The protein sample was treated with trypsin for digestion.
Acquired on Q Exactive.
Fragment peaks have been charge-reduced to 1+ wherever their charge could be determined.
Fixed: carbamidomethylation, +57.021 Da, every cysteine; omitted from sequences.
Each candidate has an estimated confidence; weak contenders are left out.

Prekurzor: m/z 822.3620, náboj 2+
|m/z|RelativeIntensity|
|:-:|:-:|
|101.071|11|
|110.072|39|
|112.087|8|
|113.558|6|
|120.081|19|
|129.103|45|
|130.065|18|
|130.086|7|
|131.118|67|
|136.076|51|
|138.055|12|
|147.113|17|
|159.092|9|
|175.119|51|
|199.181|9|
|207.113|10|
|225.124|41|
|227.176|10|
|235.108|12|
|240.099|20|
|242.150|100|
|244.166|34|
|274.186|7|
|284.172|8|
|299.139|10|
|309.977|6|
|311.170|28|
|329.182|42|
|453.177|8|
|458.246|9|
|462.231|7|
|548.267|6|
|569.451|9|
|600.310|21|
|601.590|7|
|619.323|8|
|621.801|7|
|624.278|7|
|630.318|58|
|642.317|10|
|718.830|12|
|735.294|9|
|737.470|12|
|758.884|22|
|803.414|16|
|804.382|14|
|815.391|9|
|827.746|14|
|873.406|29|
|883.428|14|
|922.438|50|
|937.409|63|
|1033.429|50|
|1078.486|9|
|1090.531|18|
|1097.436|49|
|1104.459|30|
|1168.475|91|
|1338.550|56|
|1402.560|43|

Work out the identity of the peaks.
- 175.119: y1 +R
- 274.186: y2 +V
- 937.409: y8
- 1097.436: y9 +C
- 1168.475: y10 +A
- 1402.560: y12 +SF
- 242.150: b2 +LQ
- 329.182: b3 +S
- 600.310: y5-CH4SO
- 873.406: y8-CH4SO
- 225.124: b2-NH3
- 311.170: b3-H2O
- 101.071: Q immonium
- 112.087: R-NH3 immonium
- 120.081: F immonium

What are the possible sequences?
LQSFACGTDDM(ox)QVR (99%)

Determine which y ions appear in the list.
y1, y2, y8, y9, y10 and y12.

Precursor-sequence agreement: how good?
Since the calculated m/z is 822.3612, the error works out to +0.9 ppm.

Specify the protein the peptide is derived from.
Coatomer subunit beta' (36E18.25, Q586P1), residues 68 to 81.